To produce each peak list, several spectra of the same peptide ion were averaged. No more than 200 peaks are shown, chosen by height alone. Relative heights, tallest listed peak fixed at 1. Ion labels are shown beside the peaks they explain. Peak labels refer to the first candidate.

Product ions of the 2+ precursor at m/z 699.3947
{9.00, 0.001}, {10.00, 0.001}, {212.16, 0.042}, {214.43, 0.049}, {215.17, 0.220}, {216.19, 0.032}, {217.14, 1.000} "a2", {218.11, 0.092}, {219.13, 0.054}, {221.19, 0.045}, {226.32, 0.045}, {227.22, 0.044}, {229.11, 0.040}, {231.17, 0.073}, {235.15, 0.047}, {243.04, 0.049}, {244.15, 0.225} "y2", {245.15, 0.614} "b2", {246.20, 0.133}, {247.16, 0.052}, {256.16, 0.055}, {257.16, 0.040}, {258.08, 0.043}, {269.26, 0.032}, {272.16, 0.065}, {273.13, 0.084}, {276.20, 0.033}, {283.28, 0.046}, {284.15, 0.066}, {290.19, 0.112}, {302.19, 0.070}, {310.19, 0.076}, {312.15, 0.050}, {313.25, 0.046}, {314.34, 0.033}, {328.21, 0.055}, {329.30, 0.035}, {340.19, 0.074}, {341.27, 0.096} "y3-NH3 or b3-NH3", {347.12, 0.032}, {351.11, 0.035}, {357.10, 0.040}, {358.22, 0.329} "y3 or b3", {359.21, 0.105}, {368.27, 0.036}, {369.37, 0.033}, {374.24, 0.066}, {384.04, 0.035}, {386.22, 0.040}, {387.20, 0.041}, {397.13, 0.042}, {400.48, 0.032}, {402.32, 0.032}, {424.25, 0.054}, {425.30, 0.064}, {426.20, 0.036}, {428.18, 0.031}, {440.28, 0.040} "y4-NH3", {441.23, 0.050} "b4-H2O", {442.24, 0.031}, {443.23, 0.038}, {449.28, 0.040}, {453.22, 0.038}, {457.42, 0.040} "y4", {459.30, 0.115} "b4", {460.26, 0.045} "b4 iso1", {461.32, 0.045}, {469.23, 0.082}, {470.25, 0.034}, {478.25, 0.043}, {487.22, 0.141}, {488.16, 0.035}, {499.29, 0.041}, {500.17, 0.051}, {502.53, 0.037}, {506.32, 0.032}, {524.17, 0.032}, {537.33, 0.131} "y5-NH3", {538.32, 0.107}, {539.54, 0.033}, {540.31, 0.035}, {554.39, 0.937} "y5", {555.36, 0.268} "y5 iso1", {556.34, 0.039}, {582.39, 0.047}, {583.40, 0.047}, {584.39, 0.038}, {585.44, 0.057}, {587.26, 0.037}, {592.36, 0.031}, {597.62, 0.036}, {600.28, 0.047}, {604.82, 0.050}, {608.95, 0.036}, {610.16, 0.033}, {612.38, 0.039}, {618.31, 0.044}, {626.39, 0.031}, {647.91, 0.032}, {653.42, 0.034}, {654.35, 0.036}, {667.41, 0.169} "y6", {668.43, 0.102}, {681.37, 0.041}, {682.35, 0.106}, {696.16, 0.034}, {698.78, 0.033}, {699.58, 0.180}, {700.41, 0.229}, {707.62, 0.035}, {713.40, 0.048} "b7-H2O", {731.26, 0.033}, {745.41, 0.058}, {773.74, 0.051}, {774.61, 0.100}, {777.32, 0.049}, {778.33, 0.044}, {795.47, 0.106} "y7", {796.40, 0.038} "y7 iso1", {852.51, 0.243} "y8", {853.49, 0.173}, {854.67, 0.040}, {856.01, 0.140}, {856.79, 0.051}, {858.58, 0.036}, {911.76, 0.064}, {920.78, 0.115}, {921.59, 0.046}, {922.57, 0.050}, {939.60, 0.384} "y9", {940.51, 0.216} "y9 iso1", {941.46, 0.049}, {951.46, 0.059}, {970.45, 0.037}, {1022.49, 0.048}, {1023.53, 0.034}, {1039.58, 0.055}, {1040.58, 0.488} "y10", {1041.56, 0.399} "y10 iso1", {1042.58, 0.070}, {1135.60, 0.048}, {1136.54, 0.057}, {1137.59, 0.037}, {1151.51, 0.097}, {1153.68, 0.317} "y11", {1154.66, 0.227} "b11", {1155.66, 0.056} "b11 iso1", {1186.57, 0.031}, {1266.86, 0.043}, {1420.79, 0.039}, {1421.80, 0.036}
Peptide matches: {"MIITSGQIPVNPK": 0.99}
PTMs: none | Monoisotopic mass: 1396.7748 Da | Share of listed intensity explained: 49% | Protein match: 2-iminobutanoate/2-iminopropanoate deaminase (ridA, P0AF93) | Position in protein: 26-38 | Stretches of unproven order: M1-I2, V10-N11, P12-K13

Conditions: The specimen is from Escherichia coli. Fragmented using HCD. MS2 resolution: low (0.5 m/z tolerance).